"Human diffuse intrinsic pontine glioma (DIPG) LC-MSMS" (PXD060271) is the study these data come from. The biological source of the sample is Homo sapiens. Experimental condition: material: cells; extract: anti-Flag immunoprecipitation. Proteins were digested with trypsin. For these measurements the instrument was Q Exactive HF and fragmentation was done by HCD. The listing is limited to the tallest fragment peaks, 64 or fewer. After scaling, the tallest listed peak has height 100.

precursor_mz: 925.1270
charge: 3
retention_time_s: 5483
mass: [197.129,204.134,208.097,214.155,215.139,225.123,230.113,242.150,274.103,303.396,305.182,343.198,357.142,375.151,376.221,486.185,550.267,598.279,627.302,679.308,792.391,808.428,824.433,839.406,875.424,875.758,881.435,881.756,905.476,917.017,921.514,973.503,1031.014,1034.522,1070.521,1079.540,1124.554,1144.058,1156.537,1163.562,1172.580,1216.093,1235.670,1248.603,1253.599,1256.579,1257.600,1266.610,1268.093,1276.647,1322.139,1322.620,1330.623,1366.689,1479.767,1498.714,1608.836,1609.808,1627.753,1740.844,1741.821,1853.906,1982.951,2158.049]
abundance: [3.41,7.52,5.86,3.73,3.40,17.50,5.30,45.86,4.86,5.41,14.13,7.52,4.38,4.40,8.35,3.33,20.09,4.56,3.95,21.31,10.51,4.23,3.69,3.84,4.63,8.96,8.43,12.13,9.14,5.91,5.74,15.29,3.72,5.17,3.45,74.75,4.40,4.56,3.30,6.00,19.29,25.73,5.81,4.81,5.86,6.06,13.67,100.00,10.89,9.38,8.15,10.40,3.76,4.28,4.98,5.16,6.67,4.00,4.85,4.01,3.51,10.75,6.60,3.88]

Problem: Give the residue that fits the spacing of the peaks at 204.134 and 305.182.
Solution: For a gap of 101.048, the match is threonine (T), with residue mass 101.048.

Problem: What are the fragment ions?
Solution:
- 204.13: y2 +GK
- 305.18: y3 +T
- 376.22: y4 +A
- 550.27: y5 +C(+71.04)
- 679.31: y6 +E
- 792.39: y7 +I
- 905.48: y8 +L
- 1034.52: y9 +E
- 1163.56: y10 +E
- 1276.65: y11 +L
- 973.50: y17 2+
- 1031.01: y18 2+ +D
- 2158.05: y19 +P
- 1079.54: y19 2+
- 1144.06: y20 2+ +E
- 1172.58: y21 2+ +G
- 1216.09: y22 2+ +S
- 1266.61: y23 2+ +T
- 242.15: b2 +IQ
- 343.20: b3 +T
- 1257.60: y23-H2O 2+
- 1322.14: y24-NH3 2+
- 225.12: b2-NH3
- 598.28: b6-H2O
- 214.16: a2
- 230.11: QT internal
- 274.10: SGE internal
- 375.15: TSGE internal

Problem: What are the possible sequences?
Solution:
1. IQTSGEPDVAERVDLEELIEC(+71.04)ATGK (probable)

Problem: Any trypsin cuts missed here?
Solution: Yes; the enzyme missed 1, after R12.